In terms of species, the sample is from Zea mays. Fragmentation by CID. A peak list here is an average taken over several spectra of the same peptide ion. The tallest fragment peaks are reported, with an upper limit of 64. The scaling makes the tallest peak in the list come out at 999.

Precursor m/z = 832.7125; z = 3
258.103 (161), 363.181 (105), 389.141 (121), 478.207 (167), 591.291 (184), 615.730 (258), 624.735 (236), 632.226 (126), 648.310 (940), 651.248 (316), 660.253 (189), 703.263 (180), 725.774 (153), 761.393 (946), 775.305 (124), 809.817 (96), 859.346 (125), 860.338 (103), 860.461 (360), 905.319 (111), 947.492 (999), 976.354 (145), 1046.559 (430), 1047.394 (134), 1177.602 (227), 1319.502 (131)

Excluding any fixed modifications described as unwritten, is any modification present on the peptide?
Modifications to report: none.

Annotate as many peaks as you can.
258.10: b3
363.18: y3
389.14: b4
478.21: y4
591.29: y5
632.23: b6
648.31: y6
703.26: b7
761.39: y7
860.46: y8
905.32: b9
947.49: y9
976.35: b10
1046.56: y10
1047.39: b11
1177.60: y11
1319.50: b14

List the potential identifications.
GEAMQDASDAANSAMVSVIGLDSEK 0.99